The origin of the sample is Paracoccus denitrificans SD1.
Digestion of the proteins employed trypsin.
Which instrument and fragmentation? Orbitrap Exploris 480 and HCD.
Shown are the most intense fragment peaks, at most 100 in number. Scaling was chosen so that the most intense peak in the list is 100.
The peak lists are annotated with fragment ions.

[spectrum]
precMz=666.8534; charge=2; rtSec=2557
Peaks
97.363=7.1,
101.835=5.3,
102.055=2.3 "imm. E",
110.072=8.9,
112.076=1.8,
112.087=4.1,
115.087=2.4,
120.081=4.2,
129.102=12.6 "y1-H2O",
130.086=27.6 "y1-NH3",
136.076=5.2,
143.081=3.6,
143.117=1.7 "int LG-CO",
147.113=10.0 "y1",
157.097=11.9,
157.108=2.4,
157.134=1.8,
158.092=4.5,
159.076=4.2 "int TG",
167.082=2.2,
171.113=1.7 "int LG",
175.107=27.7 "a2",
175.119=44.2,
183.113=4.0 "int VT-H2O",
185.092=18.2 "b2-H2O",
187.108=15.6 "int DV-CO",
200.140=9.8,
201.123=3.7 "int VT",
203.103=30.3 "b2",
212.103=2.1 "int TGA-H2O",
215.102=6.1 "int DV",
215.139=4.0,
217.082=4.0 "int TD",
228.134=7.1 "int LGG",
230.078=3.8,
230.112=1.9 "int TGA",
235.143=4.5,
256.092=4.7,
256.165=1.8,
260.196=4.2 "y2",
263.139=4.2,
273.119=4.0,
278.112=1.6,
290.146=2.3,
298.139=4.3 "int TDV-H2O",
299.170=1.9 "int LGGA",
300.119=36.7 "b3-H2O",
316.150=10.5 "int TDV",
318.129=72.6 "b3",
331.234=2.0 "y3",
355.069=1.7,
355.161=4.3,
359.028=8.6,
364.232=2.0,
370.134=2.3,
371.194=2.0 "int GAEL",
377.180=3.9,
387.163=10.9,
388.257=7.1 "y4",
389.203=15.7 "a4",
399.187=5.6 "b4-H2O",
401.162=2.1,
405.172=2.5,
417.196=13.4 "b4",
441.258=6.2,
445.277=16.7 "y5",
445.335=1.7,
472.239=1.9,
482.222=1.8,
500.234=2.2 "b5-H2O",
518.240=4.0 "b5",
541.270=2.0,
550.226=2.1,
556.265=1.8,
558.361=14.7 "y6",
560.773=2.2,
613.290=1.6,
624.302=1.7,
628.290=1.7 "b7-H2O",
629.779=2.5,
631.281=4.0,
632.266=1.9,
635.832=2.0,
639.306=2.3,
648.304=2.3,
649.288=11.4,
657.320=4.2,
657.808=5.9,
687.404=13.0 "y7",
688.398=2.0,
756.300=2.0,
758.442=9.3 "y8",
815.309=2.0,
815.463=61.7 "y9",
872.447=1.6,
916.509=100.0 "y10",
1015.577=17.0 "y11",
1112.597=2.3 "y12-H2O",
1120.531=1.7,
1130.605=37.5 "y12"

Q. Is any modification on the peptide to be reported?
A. None to report.

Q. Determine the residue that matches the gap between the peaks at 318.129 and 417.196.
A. Gap: 99.067 | Match: valine (V) | Residue mass: 99.068

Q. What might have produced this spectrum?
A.
  TTDVTGAELGGALK [99%]

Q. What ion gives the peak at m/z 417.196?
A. m/z 417.196 is due to b4, that is, the first 4 residues (TTDV), charge 1+.

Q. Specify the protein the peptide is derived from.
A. Glycerol-3-phosphate dehydrogenase [NAD(P)+] (gpsA, A1B3J7), residues 166 to 179.